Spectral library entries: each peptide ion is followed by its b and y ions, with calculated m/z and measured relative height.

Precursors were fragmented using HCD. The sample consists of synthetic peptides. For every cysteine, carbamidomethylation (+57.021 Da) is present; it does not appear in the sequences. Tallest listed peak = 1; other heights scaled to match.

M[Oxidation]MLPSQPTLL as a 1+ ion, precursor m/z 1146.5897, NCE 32
    245.186;0.120 [y2]
    279.083;1.000 [b2]
    346.234;0.050 [y3]
    392.167;0.814 [b3]
    443.286;0.636 [y4]
    489.220;0.054 [b4]
    571.345;0.060 [y5]
    576.252;0.050 [b5]
    704.311;0.174 [b6]
    755.430;0.296 [y7]
    868.514;0.093 [y8]
    902.411;0.023 [b8]

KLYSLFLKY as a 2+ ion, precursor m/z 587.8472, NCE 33
    182.081;0.250 [y1]
    242.186;0.706 [b2]
    310.176;1.000 [y2]
    405.250;0.180 [b3]
    423.260;0.203 [y3]
    492.282;0.076 [b4]
    570.329;0.249 [y4]
    605.366;0.327 [b5]
    683.413;0.086 [y5]
    752.434;0.761 [b6]
    770.445;0.254 [y6]
    865.518;0.885 [b7]
    933.508;0.758 [y7]
    993.613;0.093 [b8]
    1046.592;0.384 [y8]

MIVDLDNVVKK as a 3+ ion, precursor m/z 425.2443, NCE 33
    147.113;0.470 [y1]
    187.642;0.010 [y3²⁺]
    237.176;0.024 [y4²⁺]
    245.132;0.729 [b2]
    275.208;0.988 [y2]
    294.197;0.057 [y5²⁺]
    344.200;0.063 [b3]
    351.711;0.059 [y6²⁺]
    374.276;0.883 [y3]
    408.253;0.401 [y7²⁺]
    459.227;0.175 [b4]
    465.766;0.473 [y8²⁺]
    473.345;0.276 [y4]
    515.301;0.295 [y9²⁺]
    571.843;0.019 [y10²⁺]
    572.311;0.028 [b5]
    587.388;0.505 [y5]
    687.338;0.016 [b6]
    702.414;0.756 [y6]
    815.499;0.540 [y7]
    930.525;1.000 [y8]
    1029.594;0.122 [y9]

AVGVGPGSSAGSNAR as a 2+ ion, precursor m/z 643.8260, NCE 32
    171.113;0.171 [b2]
    175.119;0.024 [y1]
    228.134;0.417 [b3]
    246.156;0.014 [y2]
    327.203;0.073 [b4]
    360.199;0.014 [y3]
    384.224;0.040 [b5]
    447.231;0.021 [y4]
    452.218;0.428 [y10²⁺]
    480.728;0.431 [y11²⁺]
    504.252;0.148 [y5]
    530.263;0.037 [y12²⁺]
    558.773;0.047 [y13²⁺]
    575.290;0.129 [y6]
    608.307;0.012 [y14²⁺]
    625.330;0.006 [b8]
    662.322;0.190 [y7]
    749.354;0.120 [y8]
    806.375;0.154 [y9]
    903.428;0.607 [y10]
    960.449;1.000 [y11]
    1059.518;0.030 [y12]
    1116.539;0.138 [y13]

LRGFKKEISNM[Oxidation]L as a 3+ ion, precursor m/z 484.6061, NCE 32
    132.102;0.198 [y1]
    270.192;0.038 [b2]
    279.137;0.053 [y2]
    301.692;0.024 [b5²⁺]
    365.740;0.150 [b6²⁺]
    430.261;0.127 [b7²⁺]
    474.282;0.127 [b4]
    486.803;0.179 [b8²⁺]
    530.319;0.142 [b9²⁺]
    587.341;1.000 [b10²⁺]
    602.377;0.343 [b5]
    660.858;0.335 [b11²⁺]
    730.472;0.028 [b6]
    859.515;0.025 [b7]
    972.599;0.032 [b8]

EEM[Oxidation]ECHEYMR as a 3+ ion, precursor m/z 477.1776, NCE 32
    175.119;0.460 [y1]
    306.159;0.311 [y2]
    368.166;0.617 [y5²⁺]
    448.181;0.625 [y6²⁺]
    469.223;0.743 [y3]
    512.702;0.429 [y7²⁺]
    586.220;0.597 [y8²⁺]
    598.265;1.000 [y4]
    735.324;0.378 [y5]
    895.355;0.076 [y6]
    1024.397;0.084 [y7]

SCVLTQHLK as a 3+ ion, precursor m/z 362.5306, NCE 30
    147.113;0.228 [y1]
    199.132;0.025 [y3²⁺]
    248.070;0.435 [b2]
    260.197;0.193 [y2]
    263.161;0.008 [y4²⁺]
    313.685;0.147 [y5²⁺]
    347.138;0.115 [b3]
    370.227;0.200 [y6²⁺]
    397.256;0.438 [y3]
    419.761;0.035 [y7²⁺]
    460.222;0.009 [b4]
    499.776;0.014 [y8²⁺]
    525.314;0.164 [y4]
    626.362;1.000 [y5]
    739.446;0.497 [y6]
    838.515;0.023 [y7]

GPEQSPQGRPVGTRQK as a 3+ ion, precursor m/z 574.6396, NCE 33
    147.113;0.008 [y1]
    155.081;0.325 [b2]
    275.171;0.009 [y2]
    284.124;0.188 [b3]
    393.235;0.017 [y7²⁺]
    412.183;0.057 [b4]
    469.228;0.017 [b9²⁺]
    471.286;0.015 [y8²⁺]
    499.215;0.046 [b5]
    499.796;0.080 [y9²⁺]
    563.826;0.047 [y10²⁺]
    589.342;0.031 [y5]
    612.352;0.942 [y11²⁺]
    655.868;1.000 [y12²⁺]
    688.410;0.011 [y6]
    719.897;0.721 [y13²⁺]
    724.326;0.008 [b7]
    784.419;0.614 [y14²⁺]
    998.585;0.007 [y9]

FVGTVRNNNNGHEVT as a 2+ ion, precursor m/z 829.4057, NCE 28
    110.071;0.052 [imm. H]
    485.235;0.046 [y4]
    542.257;0.034 [y5]
    655.821;0.291 [b12²⁺]
    706.337;0.227 [y13²⁺]
    720.342;1.000 [b13²⁺]
    755.871;0.138 [y14²⁺]
    769.877;0.598 [b14²⁺]
    888.469;0.031 [b8]
    1002.512;0.021 [b9]
    1116.554;0.045 [b10]
    1173.576;0.124 [b11]
    1411.667;0.027 [y13]

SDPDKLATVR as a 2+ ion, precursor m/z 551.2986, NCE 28
    175.119;0.026 [y1]
    203.066;0.037 [b2]
    274.187;0.006 [y2]
    300.119;0.002 [b3]
    344.229;0.039 [y6²⁺]
    375.235;0.022 [y3]
    401.743;0.016 [y7²⁺]
    415.146;0.004 [b4]
    446.272;0.094 [y4]
    450.269;1.000 [y8²⁺]
    507.783;0.034 [y9²⁺]
    543.241;0.007 [b5]
    559.356;0.113 [y5]
    656.325;0.012 [b6]
    687.451;0.057 [y6]
    727.362;0.004 [b7]
    802.478;0.042 [y7]
    828.410;0.001 [b8]
    899.531;0.065 [y8]
    927.478;0.002 [b9]